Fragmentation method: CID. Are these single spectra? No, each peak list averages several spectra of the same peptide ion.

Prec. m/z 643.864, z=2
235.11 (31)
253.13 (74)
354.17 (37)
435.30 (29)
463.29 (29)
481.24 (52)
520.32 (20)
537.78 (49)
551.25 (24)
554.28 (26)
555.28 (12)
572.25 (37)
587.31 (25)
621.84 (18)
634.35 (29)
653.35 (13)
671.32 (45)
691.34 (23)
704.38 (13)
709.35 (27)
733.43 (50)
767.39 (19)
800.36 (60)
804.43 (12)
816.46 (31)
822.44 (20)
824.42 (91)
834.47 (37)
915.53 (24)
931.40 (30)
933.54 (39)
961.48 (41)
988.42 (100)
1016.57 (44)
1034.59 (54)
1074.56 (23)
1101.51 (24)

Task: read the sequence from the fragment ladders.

For precursor m/z 643.864 and charge 2+: neutral mass 1285.713 Da.

y series (read from the C-terminus; start 19.018, water plus a proton):
y2 253.13: +234.11 = possibly A + Y, or F + S, or H + P
y3 354.17: +101.04 = T
y5 554.28: +200.11 = possibly L/I + S, or T + V
y6 653.35: +99.07 = V
y7 767.39: +114.04 = N
y8 824.42: +57.03 = G
y9 961.48: +137.06 = H
y10 1074.56: +113.08 = L/I
Intact peptide (MH+) less the final y ion: 212.16 = possibly L/I + V

b ions: N-terminus first, starting mass one proton (1.007):
b? 463.29: +462.28 = a gap of unknown composition
b? 520.32: +57.03 = G
b? 634.35: +114.03 = N
b? 733.43: +99.08 = V
b? 834.47: +101.04 = T
b? 933.54: +99.07 = V
b? 1034.59: +101.05 = T
Remainder from the last b ion to MH+ minus water: 234.12 = possibly A + Y, or F + S, or H + P

That gives (212.16 Da)LHGNVTVT(234.11 Da); these steps do not settle the rest. Read L as L or I.

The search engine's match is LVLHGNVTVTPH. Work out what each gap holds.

212.16 Da is LV, whose residues add up to 212.152.
234.11 Da is PH, whose residues add up to 234.112.
The peptide's calculated mass is 1285.714 Da.

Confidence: firm, 99%
Interpreted peaks:
235.11 y2-18
253.13 y2
354.17 y3
435.30 a4
463.29 b4
481.24 y9^2
520.32 b5
537.78 y10^2
554.28 y5
587.31 y11^2
634.35 b6
653.35 y6
733.43 b7
767.39 y7
816.46 b8-18
824.42 y8
834.47 b8
915.53 b9-18
933.54 b9
961.48 y9
1016.57 b10-18
1034.59 b10
1074.56 y10